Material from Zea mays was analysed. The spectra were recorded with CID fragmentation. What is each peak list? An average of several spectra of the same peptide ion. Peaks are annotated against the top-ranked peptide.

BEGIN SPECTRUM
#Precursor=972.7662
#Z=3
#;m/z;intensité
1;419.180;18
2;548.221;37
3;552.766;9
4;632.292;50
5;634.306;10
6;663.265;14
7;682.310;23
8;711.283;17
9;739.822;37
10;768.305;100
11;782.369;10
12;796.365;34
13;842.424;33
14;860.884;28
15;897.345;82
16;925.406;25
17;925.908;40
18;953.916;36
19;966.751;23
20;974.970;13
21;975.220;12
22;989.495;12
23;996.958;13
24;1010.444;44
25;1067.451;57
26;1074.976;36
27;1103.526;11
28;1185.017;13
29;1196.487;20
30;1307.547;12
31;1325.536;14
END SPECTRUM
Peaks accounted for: y3 (419.180), y4 (548.221), b6 (632.292), y11++ (663.265), b12++ (682.310), y5 (711.283), b13++ (739.822), y6 (768.305), b14++ (796.365), b8 (842.424), b15++ (860.884), y7 (897.345), b16++ (925.406), b16++ M+1 (925.908), b17++ (953.916), parent-H2O+++ (966.751), b9 (989.495), y9 (1067.451), b19++ (1074.976), b10 (1103.526), b21++ (1185.017), y10 (1196.487), y11 (1325.536)
Leading candidate: RTESSAPIFNMEDIEEGIEGYEDER
Posterior probability: 99%
Modified residues: none
Calculated monoisotopic mass: 2915.2767 Da
Backbone bonds with an ion: 15 of 24
Residues the ladder does not order: R1-A6, P7-I8, M11-E12, D23-R25